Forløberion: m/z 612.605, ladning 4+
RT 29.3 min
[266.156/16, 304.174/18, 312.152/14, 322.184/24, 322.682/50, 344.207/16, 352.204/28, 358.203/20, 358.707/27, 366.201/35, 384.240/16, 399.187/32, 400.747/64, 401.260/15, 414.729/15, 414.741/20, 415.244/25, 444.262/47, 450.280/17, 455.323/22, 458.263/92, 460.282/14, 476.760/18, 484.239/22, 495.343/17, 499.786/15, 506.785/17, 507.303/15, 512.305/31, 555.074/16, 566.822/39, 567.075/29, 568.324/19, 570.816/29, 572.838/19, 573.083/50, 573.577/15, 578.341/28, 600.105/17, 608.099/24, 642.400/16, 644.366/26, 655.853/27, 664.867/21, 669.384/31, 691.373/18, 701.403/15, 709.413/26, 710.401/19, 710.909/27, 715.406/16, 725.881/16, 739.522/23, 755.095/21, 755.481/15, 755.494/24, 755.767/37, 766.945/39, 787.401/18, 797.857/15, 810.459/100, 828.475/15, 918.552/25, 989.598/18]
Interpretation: AIHKQHLSPVDTAYFRKPLLL - 99%
Modified residues: none
Molecular formula: C115H183N31O28
Calculated monoisotopic mass: 2446.3849 Da
Explained intensity: 40%
Bond coverage: 10 of 20
Observed mass: 2446.391 Da
Annotated peaks:
304.17 b3-18
322.18 b3
358.20 b6^2
399.19 internal SPVD
414.74 b7^2
450.28 b4
455.32 y4
458.26 b8^2
484.24 internal PVDTA
495.34 internal RKPL
506.79 b9^2
507.30 internal IHKQ
578.34 b5
608.10 precursor-18^4
655.85 b12-17^2
691.37 b13-17^2
709.41 y18^3
715.41 b6
739.52 y6
755.10 y19^3
766.95 y13^2
810.46 y14^2
828.48 b7

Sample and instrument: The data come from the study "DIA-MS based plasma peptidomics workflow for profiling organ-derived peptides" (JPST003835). Sample from Mus musculus. Recorded for this sample: material: kidney; extract: endogenous peptide extract. Enzyme field: none; sample not digested. Recorded on timsTOF HT.